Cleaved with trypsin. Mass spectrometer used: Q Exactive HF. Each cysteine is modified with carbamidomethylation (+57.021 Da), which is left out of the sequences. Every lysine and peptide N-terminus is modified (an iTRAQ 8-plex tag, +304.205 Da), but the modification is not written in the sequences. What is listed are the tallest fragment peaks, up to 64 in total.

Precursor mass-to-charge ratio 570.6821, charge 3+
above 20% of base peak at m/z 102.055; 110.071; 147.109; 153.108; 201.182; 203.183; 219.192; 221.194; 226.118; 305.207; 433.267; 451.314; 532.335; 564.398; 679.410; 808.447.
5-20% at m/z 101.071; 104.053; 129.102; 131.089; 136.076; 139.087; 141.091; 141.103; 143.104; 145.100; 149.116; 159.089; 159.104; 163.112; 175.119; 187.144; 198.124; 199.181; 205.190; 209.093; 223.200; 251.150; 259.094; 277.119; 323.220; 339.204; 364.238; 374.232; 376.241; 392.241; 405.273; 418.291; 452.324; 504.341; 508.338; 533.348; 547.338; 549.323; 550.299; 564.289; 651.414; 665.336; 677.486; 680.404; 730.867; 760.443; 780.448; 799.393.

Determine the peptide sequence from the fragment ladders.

A neutral mass of 1709.024 Da follows from the precursor at m/z 570.6821 with charge 3+.

The y series is read from the C-terminus and starts from water plus a proton (19.018):
y1 451.314: +432.296 = K(+304.21)
y2 564.398: +113.084 = L/I
y3 677.486: +113.088 = L/I
Subtracting the last y ion from MH+: 1032.55 = an unresolved gap

Starting from a proton (1.007), the b series reads from the N-terminus:
b1 433.267: +432.260 = Q with the terminal +304.21
b2 532.335: +99.068 = V
b3 679.410: +147.075 = F
b4 808.447: +129.037 = E

From b 808.447, y 677.486 and the neutral mass: 225.11 = maybe P + Q; order not shown

So far the sequence reads QVFE{225.11}LLK, with masses in place of the unread parts. Read L as L or I.

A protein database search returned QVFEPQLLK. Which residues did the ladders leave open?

- PQ: calculated 225.111, observed 225.11
Calculated mass 1709.034 Da; observed 1709.024 Da.

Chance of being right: 0.99
Fragment matches: 433.27 [b_1], 451.31 [y_1], 532.34 [b_2], 808.45 [b_4], 564.40 [y_2], 679.41 [b_3], 102.06 [immonium E], 101.07 [immonium Q], 677.49 [y_3], 651.41 [a_3], 504.34 [a_2], 405.27 [a_1], 780.45 [a_4]